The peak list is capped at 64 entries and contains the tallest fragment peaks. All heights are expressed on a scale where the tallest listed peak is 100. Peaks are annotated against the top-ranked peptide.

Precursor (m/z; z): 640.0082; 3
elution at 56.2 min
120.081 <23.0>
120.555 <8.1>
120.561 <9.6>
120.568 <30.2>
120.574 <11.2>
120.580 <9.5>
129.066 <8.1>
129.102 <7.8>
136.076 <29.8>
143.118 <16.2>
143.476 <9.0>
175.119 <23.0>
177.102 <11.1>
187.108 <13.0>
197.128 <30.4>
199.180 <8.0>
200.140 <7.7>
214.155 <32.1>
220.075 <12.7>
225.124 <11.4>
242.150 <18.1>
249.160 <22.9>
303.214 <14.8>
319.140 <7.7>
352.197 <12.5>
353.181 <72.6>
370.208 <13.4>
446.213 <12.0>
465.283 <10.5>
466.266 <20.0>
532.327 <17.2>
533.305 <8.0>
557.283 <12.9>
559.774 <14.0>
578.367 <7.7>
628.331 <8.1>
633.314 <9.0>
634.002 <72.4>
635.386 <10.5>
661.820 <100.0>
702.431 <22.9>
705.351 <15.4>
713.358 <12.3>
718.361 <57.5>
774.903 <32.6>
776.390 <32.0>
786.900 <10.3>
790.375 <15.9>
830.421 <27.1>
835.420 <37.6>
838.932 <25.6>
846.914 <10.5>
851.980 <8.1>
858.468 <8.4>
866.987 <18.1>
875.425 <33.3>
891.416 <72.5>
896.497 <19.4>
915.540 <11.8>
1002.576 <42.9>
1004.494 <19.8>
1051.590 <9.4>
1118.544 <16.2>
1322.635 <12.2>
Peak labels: {"y11++": 661.820, "y5++": 353.181, "y7": 891.416, "p-H2O+++": 634.002, "y12++": 718.361, "y13++": 774.903, "a2": 214.155, "y6": 776.390, "y14-NH3++": 830.421, "y14++": 838.932, "y1": 175.119, "Imm-F": 120.081, "b4-NH3": 466.266, "y8": 1004.494, "b8-H2O": 896.497, "b2": 242.150, "y9": 1118.544, "y5": 705.351, "y2": 303.214, "y9++": 559.774, "b3": 370.208, "b3-H2O": 352.197, "y11": 1322.635, "y7++": 446.213, "b2-NH3": 225.124, "b6-H2O": 635.386, "b4-H2O": 465.283, "y10++": 633.314, "y4": 533.305, "int GFN": 319.140, "b5-H2O": 578.367}
Putative peptide: QLQLLGFNIDAD[Carbamidomethyl]TEKR
Probability: 85%
Modified residues: carbamidomethylation on D12; Elemental formula: C83H136N24O28; Error: +3.7 ppm; Cleavages seen: 13 of 15; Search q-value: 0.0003; Organism: Caenorhabditis elegans; Residues whose order the peaks leave open: Q1-L2, T13-E14

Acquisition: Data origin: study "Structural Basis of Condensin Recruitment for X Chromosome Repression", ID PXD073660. This one is from Caenorhabditis elegans. The sample: treatment: BS3 cross-linking; dose: 0.5 mM BS3; extract: in-gel trypsin digest of cross-linked bands. The peptides come from proteins digested with trypsin. For these measurements the instrument was Orbitrap Ascend.